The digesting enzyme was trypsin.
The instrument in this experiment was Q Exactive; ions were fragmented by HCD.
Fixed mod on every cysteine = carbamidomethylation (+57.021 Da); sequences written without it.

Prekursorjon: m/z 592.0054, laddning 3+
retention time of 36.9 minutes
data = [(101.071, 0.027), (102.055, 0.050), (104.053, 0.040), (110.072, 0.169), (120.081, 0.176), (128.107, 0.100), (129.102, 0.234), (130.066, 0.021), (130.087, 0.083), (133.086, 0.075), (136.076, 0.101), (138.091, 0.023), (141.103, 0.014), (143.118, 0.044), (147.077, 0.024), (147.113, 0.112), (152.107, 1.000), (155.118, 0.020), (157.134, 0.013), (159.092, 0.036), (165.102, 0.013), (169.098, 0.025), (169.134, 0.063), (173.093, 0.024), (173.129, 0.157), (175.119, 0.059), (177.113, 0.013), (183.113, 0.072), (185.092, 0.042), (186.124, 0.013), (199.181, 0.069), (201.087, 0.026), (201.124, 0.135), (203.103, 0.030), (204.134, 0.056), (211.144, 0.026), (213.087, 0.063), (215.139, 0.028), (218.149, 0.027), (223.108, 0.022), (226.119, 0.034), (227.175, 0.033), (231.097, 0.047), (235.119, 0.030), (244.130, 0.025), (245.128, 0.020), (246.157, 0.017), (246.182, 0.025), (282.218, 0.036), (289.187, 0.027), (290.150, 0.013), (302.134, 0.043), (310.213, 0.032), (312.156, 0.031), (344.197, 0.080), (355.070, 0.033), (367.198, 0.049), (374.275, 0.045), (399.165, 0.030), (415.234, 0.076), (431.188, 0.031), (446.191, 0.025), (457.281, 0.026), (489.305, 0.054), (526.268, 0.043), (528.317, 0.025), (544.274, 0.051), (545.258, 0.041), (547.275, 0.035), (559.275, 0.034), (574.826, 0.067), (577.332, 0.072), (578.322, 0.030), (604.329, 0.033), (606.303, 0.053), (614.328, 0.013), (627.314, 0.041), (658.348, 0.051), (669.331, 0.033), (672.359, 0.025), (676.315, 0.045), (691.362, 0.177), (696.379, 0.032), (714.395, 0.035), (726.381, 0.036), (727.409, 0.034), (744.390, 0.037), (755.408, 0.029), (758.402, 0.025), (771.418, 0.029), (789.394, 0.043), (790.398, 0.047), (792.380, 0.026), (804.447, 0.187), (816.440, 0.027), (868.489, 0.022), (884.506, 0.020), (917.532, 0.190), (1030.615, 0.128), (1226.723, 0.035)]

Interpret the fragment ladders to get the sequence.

The neutral mass of the precursor (m/z 592.0054, 3+) is 1772.994 Da.

y ladder, starting at 19.018 for water plus a proton, read from the C-terminus:
y1 147.113: +128.095 = K
y2 246.182: +99.069 = V
y3 374.275: +128.093 = K
y4 489.305: +115.030 = D
y5 604.329: +115.024 = D
y6 691.362: +87.033 = S
y7 804.447: +113.085 = L/I
y8 917.532: +113.085 = L/I
y9 1030.615: +113.083 = L/I
Step from the last y ion to MH+: 743.39 = an unassigned stretch

b ions: N-terminus first, starting mass one proton (1.007):
b2 201.124: +200.117 = possibly L/I + S, or T + V (order not shown)
b ion 744.390: +543.266 = an unassigned stretch

Sequence with mass gaps: <gap 200.117><gap 543.266>LLLSDDKVK. Read L as L or I.

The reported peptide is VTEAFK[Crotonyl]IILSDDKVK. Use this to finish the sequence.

200.117: VT, 200.116 by calculation
543.266: EAFK[Crotonyl], 543.269 by calculation
Whole peptide: calculated 1772.992 Da, measured 1772.994.

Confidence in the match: 0.99
Identified fragments:
102.055 → E immonium
120.081 → F immonium
129.102 → y1-H2O
130.087 → y1-NH3
147.113 → y1
173.129 → a2
183.113 → b2-H2O
201.124 → b2
246.182 → y2
302.134 → internal TEA
312.156 → b3-H2O
374.275 → y3
415.234 → internal AFK[Crotonyl]
446.191 → internal SDDK
457.281 → internal FK[Crotonyl]I
489.305 → y4
528.317 → internal AFK[Crotonyl]I
544.274 → internal EAFK[Crotonyl]
577.332 → b10-NH3^2+
604.329 → y5
691.362 → y6
726.381 → b6-H2O
744.390 → b6
804.447 → y7
917.532 → y8
1030.615 → y9